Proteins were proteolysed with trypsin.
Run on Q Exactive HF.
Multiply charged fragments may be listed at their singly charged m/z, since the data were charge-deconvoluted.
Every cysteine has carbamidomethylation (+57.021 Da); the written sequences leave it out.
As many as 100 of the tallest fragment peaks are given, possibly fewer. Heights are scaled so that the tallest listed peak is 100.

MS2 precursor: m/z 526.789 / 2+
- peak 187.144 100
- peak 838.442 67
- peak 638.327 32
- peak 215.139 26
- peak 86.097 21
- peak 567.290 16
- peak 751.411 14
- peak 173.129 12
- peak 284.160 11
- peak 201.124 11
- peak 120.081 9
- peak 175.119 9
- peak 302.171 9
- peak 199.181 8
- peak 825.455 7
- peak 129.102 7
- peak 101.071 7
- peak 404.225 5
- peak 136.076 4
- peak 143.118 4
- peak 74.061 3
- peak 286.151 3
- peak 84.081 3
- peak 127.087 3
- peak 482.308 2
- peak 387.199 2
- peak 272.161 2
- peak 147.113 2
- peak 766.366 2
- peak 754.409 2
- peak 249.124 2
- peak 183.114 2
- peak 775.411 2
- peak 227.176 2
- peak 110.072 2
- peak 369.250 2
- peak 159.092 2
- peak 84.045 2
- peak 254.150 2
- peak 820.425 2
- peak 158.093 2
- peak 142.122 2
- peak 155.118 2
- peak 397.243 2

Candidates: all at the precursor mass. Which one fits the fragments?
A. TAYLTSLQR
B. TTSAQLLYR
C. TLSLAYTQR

C
Matching the b and y ions to the spectrum gives 1 for A, 1 for B and 8 for C.

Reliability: 99%
Identified fragments:
mz,ion
74.06,a1
84.05,Q-NH3 immonium
86.10,L/I immonium
101.07,Q immonium
136.08,Y immonium
158.09,y1-NH3
173.13,int. LS-CO
175.12,y1
183.11,int. LS-H2O
187.14,a2
201.12,int. LS
215.14,b2
254.15,int. SLA-H2O
272.16,int. SLA
284.16,b3-H2O
286.15,y2-NH3
302.17,b3
387.20,y3-NH3
397.24,b4-H2O
404.23,y3
567.29,y4
638.33,y5
751.41,y6
820.43,y7-H2O
838.44,y7